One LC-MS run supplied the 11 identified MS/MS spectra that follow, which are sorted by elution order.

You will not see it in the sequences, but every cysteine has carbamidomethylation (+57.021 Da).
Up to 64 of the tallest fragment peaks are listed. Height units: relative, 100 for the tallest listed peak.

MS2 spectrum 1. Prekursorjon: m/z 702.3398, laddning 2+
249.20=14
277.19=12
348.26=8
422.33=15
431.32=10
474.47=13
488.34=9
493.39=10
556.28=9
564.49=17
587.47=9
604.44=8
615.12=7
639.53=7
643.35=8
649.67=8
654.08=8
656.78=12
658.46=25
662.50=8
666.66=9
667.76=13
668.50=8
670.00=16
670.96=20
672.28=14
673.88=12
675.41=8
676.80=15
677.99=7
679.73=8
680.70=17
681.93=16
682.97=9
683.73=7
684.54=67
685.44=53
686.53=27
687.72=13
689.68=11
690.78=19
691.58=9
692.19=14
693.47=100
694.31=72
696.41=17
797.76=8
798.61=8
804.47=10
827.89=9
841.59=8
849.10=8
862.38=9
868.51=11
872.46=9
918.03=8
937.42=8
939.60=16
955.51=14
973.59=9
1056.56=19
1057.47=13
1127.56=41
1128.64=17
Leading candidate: YLATSDM(+15.99)LATSSK
How sure: very high, 99%
Chemical formula: C59H98N14O23S; Cleavages seen: 6 of 12; Species: Equus caballus
Labelled peaks: 249.20: a2+; 277.19: b2+; 348.26: b3+; 422.33: y4+; 431.32: b4-H2O+; 493.39: y5+; 564.49: y11++; 693.47: parent-H2O++; 868.51: y8+; 937.42: y9-H2O+; 955.51: y9+; 1056.56: y10+; 1057.47: y10+ isotope; 1127.56: y11+; 1128.64: y11+ isotope

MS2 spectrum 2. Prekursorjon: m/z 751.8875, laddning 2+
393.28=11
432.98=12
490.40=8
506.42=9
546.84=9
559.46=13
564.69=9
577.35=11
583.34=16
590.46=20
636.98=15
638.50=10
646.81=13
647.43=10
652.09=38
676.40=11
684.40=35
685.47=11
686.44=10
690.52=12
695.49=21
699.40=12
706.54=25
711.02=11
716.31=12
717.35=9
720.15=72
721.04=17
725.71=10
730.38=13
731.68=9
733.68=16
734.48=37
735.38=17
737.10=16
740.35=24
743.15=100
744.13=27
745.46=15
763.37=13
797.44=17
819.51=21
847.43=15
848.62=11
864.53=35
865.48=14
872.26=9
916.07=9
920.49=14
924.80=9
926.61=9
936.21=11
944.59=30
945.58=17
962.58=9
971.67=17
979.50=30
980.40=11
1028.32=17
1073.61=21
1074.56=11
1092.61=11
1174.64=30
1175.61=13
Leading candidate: LSKTEFLTFM(+15.99)NR
How sure: very high, 99%
Chemical formula: C67H107N17O20S; Cleavages seen: 8 of 11; Species: Equus caballus
Labelled peaks: 559.46: b5+; 583.34: y4+; 652.09: y10++; 684.40: y5+; 685.47: y5+ isotope; 695.49: y11++; 706.54: b6+; 743.15: parent-H2O++; 797.44: y6+; 819.51: b7+; 920.49: b8+; 944.59: y7+; 945.58: y7+ isotope; 1073.61: y8+; 1074.56: y8+ isotope; 1174.64: y9+; 1175.61: y9+ isotope

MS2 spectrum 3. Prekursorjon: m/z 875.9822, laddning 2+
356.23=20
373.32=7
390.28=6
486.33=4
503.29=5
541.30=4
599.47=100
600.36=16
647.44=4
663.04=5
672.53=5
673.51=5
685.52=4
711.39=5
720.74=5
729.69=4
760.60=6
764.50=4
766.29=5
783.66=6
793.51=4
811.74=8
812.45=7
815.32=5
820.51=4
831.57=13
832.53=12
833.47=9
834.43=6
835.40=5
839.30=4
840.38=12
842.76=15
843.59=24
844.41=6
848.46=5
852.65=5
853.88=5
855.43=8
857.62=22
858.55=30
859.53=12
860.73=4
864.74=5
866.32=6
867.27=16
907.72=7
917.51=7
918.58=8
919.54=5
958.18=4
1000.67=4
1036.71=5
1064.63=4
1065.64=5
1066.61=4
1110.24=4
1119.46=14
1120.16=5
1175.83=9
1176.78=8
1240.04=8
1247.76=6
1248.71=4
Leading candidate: KFLDAGNKLNFAVASR
How sure: high, 90%
Chemical formula: C79H127N23O22; Cleavages seen: 4 of 15
Labelled peaks: 503.29: y5+; 764.50: y7+; 857.62: b8-NH3+; 867.27: parent-H2O++; 1119.46: y10+; 1247.76: y12+

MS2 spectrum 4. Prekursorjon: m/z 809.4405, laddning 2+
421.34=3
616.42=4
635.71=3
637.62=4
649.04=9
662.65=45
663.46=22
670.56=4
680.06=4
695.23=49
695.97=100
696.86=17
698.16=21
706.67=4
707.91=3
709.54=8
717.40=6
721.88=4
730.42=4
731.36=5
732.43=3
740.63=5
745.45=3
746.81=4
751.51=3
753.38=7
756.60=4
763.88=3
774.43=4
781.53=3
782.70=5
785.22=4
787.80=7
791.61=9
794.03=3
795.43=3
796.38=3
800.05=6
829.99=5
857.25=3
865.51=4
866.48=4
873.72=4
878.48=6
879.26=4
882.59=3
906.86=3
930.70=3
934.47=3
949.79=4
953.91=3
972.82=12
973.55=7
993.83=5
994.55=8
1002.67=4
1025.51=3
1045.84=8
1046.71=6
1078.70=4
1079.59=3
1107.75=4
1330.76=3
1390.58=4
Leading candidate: ALYYLQIHAQELR
How sure: high, 90%
Chemical formula: C75H116N20O20; Cleavages seen: 5 of 12; Species: Equus caballus
Labelled peaks: 616.42: y5+; 753.38: y6+; 865.51: b7+; 994.55: y8+; 1002.67: b8+; 1107.75: y9+; 1330.76: b11+

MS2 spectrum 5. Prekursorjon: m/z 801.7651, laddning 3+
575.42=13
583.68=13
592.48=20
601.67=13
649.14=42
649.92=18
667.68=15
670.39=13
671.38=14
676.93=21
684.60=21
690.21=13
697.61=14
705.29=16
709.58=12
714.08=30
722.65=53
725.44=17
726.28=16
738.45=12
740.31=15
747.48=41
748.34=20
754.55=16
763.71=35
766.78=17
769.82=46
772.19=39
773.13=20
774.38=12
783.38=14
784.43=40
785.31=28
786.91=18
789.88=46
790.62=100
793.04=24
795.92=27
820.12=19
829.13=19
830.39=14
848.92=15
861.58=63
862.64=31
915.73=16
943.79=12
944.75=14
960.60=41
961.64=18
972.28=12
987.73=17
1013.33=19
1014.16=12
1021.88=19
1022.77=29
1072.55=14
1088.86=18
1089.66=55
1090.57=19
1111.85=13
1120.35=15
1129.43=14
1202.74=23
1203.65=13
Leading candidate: QVANM(+15.99)TKPTTIIEVNGDTITIK
How sure: very high, 99%
Chemical formula: C103H179N27O36S; Cleavages seen: 7 of 21; Species: Equus caballus
Labelled peaks: 575.42: y5+; 601.67: b11++ or y11++; 722.65: b13++; 747.48: y7+; 748.34: y7+ isotope; 772.19: b14++; 829.13: b15++; 861.58: y8+; 862.64: y8+ isotope; 960.60: y9+; 961.64: y9+ isotope; 1072.55: b20++ or y10-NH3+; 1088.86: y20++; 1089.66: y10+; 1090.57: y10+ isotope; 1129.43: b21++ or y21-H2O++; 1202.74: y11+; 1203.65: y11+ isotope

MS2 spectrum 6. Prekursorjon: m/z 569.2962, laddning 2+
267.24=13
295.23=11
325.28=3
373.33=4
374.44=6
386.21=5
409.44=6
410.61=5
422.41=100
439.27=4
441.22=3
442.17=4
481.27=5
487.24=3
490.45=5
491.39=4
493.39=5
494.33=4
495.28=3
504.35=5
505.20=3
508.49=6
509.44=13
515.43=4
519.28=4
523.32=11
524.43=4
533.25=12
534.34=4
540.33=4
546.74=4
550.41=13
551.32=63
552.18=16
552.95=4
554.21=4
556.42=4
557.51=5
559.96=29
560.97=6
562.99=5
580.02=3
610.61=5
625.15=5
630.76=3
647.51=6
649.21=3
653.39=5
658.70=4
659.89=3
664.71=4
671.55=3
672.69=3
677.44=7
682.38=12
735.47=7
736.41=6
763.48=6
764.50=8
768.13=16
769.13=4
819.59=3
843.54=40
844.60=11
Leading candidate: FFPVNFPNR
How sure: very high, 99%
Chemical formula: C56H76N14O12; Cleavages seen: 3 of 8; Species: Equus caballus
Labelled peaks: 267.24: a2+; 295.23: b2+; 386.21: y3+; 422.41: y7++; 533.25: y4+; 534.34: y4+ isotope; 735.47: b6-NH3+; 843.54: y7+; 844.60: y7+ isotope

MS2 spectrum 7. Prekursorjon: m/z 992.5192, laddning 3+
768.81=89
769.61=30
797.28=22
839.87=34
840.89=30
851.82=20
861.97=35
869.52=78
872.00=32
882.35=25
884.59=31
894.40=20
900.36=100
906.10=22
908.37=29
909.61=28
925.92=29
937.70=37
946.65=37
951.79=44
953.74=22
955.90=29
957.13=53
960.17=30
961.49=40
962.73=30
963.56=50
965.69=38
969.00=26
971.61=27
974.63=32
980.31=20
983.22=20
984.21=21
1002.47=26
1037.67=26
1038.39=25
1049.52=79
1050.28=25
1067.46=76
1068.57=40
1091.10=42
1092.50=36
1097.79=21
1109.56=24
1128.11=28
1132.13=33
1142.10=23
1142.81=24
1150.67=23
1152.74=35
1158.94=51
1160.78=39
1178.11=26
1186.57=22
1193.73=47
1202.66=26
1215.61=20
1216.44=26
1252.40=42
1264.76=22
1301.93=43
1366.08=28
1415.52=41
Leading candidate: RLEAADGGLDSAELAAELGVEHQAVVGAVK
How sure: high, 90%
Chemical formula: C127H211N37O45; Cleavages seen: 10 of 29; Species: Equus caballus
Labelled peaks: 908.37: y9+; 1037.67: y10+; 1132.13: y23++; 1160.78: y24++; 1193.73: y12+; 1202.66: b24++; 1252.40: b25++; 1301.93: b26++; 1366.08: b28++; 1415.52: b29++

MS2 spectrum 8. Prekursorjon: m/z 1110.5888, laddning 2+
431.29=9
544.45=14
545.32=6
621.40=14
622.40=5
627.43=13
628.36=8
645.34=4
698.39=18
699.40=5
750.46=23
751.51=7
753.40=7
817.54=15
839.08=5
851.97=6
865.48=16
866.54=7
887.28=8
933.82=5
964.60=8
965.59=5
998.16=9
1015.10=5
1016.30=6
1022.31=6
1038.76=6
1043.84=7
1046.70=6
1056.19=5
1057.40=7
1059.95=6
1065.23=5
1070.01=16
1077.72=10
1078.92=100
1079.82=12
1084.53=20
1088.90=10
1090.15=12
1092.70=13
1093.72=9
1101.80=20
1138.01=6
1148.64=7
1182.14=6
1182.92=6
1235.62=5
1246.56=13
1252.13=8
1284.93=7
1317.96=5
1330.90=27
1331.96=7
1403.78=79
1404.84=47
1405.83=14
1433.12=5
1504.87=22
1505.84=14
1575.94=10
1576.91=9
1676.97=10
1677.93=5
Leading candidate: (+42.01)-M(+15.99)IQLTATPASALVDEPVHIR
How sure: very high, 99%
Chemical formula: C97H162N26O31S; Cleavages seen: 13 of 19; Species: Equus caballus
Labelled peaks: 431.29: b3+; 544.45: b4+; 545.32: b4+ isotope; 621.40: y5+; 622.40: y5+ isotope; 627.43: b5-H2O+; 645.34: b5+; 698.39: b6-H2O+; 750.46: y6+; 751.51: y6+ isotope; 817.54: b7+; 839.08: y16++; 865.48: y7+; 866.54: y7+ isotope; 964.60: y8+; 965.59: y8+ isotope; 1016.30: y19++; 1077.72: y9+; 1101.80: parent-H2O++; 1148.64: y10+; 1235.62: y11+; 1403.78: y13+; 1404.84: y13+ isotope; 1504.87: y14+; 1505.84: y14+ isotope; 1575.94: y15+; 1576.91: y15+ isotope; 1676.97: y16+; 1677.93: y16+ isotope

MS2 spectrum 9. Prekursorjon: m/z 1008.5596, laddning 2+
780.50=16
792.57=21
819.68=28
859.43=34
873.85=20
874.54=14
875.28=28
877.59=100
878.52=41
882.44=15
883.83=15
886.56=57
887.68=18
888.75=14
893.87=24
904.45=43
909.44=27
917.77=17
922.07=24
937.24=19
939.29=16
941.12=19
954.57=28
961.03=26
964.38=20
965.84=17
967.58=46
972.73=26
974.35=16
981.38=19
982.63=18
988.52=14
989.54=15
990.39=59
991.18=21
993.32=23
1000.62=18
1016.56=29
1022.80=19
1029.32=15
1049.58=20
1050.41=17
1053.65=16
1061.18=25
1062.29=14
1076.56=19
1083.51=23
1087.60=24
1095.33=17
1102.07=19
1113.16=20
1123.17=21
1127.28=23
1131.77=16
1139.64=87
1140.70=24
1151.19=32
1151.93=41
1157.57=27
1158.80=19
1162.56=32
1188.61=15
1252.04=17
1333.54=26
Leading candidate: TEVGLLQLLGDPPPPQVSR
How sure: high, 90%
Chemical formula: C90H150N24O28; Cleavages seen: 4 of 18; Species: Equus caballus
Labelled peaks: 780.50: y7+; 877.59: y8+; 878.52: y8+ isotope; 967.58: b9+; 1049.58: y10+; 1139.64: b11+; 1140.70: b11+ isotope; 1162.56: y11+

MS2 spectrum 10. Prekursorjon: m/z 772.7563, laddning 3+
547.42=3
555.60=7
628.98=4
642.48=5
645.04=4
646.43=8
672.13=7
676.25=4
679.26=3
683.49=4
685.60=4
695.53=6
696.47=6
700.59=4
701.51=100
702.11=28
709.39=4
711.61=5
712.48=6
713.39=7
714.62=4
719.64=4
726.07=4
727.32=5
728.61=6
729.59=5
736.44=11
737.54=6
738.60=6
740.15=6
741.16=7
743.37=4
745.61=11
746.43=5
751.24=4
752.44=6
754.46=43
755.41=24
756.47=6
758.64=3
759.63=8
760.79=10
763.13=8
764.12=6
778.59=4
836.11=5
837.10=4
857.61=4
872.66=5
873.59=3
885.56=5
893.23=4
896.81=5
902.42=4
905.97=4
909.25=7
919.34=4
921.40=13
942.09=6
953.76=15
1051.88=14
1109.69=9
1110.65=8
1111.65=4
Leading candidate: VDPVNFKFLSHCLLVTLASR
How sure: very high, 99%
Chemical formula: C106H170N28O28S; Cleavages seen: 6 of 19; Species: Equus caballus
Labelled peaks: 547.42: y5+; 646.43: y6+; 701.51: y18+++; 759.63: y7+; 872.66: y8+; 953.76: y16++; 1051.88: y18++

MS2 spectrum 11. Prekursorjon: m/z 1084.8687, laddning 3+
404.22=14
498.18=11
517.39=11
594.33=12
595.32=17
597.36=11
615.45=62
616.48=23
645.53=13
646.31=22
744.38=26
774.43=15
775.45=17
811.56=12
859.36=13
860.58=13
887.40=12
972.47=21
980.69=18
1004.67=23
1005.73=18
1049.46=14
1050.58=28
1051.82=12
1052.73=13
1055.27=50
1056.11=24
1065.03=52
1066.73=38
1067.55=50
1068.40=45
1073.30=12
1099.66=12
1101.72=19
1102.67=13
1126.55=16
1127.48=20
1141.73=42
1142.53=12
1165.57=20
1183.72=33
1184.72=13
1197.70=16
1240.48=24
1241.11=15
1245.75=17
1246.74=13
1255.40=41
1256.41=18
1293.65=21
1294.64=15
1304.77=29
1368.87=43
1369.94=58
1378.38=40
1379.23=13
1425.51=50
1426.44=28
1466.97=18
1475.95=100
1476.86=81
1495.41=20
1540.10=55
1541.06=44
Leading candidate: (-17.03)-QGSLEFVDITATGDDVSKIQDYLQELTGAR
How sure: very high, 99%
Chemical formula: C141H222N36O52; Cleavages seen: 17 of 29; Species: Equus caballus
Labelled peaks: 404.22: y4+; 498.18: b5+; 517.39: y5+; 646.31: y6+; 744.38: b7+; 774.43: y7+; 811.56: y14++; 859.36: b8+; 887.40: y8+; 972.47: b9+; 980.69: b19++; 1004.67: y18++; 1050.58: y9+; 1055.27: y19++; 1126.55: b11-H2O+; 1127.48: b11-NH3+; 1165.57: y10+; 1183.72: b22++; 1197.70: y22++; 1240.48: b23++; 1245.75: b12+; 1246.74: b12+ isotope; 1255.40: y23++; 1293.65: y11+; 1294.64: y11+ isotope; 1368.87: b25++; 1378.38: y25++; 1425.51: b26++; 1475.95: b27++; 1495.41: b28-H2O++; 1540.10: b29++

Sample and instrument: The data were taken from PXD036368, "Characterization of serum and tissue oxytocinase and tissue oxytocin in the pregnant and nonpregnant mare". The sample under study is from Equus caballus. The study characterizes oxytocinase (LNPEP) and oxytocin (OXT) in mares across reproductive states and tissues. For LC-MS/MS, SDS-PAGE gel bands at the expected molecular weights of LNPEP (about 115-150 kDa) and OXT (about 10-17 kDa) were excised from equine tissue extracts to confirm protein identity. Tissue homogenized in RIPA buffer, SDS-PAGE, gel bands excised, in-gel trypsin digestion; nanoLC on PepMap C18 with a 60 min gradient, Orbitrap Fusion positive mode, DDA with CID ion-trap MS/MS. Digest: trypsin. Spectra were acquired on Orbitrap Fusion. MS2 resolution: low (0.5 m/z tolerance).